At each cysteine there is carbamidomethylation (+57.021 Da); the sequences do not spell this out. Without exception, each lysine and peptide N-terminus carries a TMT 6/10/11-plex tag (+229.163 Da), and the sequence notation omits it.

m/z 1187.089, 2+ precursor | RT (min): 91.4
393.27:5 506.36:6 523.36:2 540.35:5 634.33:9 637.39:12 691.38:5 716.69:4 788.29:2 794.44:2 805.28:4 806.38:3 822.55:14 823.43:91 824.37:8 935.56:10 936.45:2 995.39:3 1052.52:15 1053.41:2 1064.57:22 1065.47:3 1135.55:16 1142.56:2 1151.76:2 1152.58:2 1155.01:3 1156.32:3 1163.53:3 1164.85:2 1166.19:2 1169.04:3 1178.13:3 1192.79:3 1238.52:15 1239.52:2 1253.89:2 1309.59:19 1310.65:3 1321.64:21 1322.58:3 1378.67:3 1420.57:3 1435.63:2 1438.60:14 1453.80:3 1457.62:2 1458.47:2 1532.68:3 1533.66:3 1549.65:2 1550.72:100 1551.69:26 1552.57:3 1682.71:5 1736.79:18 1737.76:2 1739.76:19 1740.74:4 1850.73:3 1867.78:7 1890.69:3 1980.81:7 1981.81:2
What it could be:
1. YLQGMLEAGEGGDWPGPGGPR 99%
Cleavages seen: 15 of 20 | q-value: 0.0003 | Protein: PDZ and LIM domain protein 4 (PDLIM4, P50479) | Organism: Homo sapiens | Neutral mass: 2372.163 Da
Marked peaks: 540.35: y(6)+, 637.39: y(7)+, 823.43: y(8)+, 995.39: y(10)+, 1052.52: y(11)+, 1238.52: y(13)+, 1309.59: y(14)+, 1438.60: y(15)+, 1551.69: y(16)+, 1682.71: y(17)+, 1739.76: y(18)+, 1867.78: y(19)+, 1980.81: y(20)+, 393.27: b(1)+, 506.36: b(2)+, 634.33: b(3)+, 691.38: b(4)+, 822.55: b(5)+, 935.56: b(6)+, 1064.57: b(7)+, 1135.55: b(8)+, 1192.79: b(9)+, 1321.64: b(10)+, 1378.67: b(11)+, 1435.63: b(12)+, 1550.72: b(13)+, 1736.79: b(14)+, 523.36: y(6)-NH3+, 1163.53: y(12)-H2O+, 1420.57: y(15)-H2O+, 1850.73: y(19)-NH3+, 1532.68: b(13)-H2O+, 794.44: a(5)+, 1178.13: precursor-H2O++, 824.37: y(8)+ isotope, 936.45: b(6)+ isotope, 1053.41: y(11)+ isotope, 1065.47: b(7)+ isotope, 1239.52: y(13)+ isotope, 1310.65: y(14)+ isotope, 1322.58: b(10)+ isotope, 1552.57: y(16)+ isotope, 1737.76: b(14)+ isotope, 1740.74: y(18)+ isotope, 1981.81: y(20)+ isotope

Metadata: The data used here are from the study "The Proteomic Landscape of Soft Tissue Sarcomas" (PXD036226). Sampled organism(s): Homo sapiens. The protein sample was treated with trypsin for digestion. MS/MS on Orbitrap Fusion Lumos, fragmentation by CID. MS2 resolution: low (0.5 m/z tolerance).